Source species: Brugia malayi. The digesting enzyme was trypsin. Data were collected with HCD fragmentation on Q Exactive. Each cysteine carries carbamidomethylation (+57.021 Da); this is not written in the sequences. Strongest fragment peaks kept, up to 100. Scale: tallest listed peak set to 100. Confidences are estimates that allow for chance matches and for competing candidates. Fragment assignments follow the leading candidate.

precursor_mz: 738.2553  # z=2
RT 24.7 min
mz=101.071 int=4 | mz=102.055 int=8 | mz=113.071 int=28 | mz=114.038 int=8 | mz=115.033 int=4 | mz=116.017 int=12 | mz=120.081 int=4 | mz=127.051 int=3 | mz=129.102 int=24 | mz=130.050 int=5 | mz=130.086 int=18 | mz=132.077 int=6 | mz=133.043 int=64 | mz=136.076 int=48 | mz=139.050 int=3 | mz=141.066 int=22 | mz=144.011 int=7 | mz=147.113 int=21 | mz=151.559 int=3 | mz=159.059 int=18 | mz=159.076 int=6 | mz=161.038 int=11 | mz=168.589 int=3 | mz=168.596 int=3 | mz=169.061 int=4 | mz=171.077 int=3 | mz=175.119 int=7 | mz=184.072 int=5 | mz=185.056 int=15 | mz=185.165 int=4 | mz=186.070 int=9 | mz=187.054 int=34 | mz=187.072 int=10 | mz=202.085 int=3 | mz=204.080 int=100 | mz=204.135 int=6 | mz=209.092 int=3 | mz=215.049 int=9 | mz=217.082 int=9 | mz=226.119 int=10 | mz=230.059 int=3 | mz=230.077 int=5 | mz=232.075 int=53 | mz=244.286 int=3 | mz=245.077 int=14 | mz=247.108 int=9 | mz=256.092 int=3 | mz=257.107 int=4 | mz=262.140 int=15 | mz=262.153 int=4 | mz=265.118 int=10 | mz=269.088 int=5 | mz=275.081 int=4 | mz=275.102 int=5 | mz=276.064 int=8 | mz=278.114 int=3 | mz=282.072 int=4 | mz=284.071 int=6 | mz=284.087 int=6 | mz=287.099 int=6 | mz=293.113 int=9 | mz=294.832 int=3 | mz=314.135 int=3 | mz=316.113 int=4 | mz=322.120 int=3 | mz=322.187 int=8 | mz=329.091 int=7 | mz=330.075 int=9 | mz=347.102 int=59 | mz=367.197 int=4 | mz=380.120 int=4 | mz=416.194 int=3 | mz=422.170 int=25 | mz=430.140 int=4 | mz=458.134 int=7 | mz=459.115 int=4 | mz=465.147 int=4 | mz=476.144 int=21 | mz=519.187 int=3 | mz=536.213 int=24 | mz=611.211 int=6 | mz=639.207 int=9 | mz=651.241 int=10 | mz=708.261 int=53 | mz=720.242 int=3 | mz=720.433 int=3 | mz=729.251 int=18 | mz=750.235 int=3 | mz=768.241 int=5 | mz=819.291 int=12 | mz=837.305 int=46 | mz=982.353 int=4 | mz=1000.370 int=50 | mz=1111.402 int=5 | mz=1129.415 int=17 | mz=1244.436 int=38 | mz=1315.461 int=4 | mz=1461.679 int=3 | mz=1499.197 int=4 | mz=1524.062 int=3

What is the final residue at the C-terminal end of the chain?
That is lysine (K).

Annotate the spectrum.
ion	m/z
y1	147.113
y2	262.140
y3	422.170
y4	536.213
y5	651.241
y6	708.261
y7	837.305
y8	1000.370
y9	1129.415
y10	1244.436
b2	232.075
b3	347.102
b4	476.144
b5	639.207
y1-H2O	129.102
y1-NH3	130.086
y4-NH3	519.187
y7-H2O	819.291
y8-H2O	982.353
y9-H2O	1111.402
b3-H2O	329.091
b4-H2O	458.134
b6-H2O	750.235
a1	133.043
a2	204.080
a5	611.211
parent-H2O^2+	729.251
internal AD-CO	159.076
internal AD	187.072
internal DE-CO	217.082
internal DN	230.077
internal DE	245.077
internal EY-CO	265.118
internal NC	275.081
internal EY-H2O	275.102
internal CD	276.064
internal GDN	287.099
internal EY	293.113
internal ADE	316.113
Imm-E	102.055
Imm-Y	136.076

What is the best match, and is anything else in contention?
CADEYEGDNCDK - almost certain, 99%

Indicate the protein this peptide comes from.
Bm1904 (Bm1904, A0A0K0J3M3), residues 183 to 194.

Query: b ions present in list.
b2, b3, b4 and b5.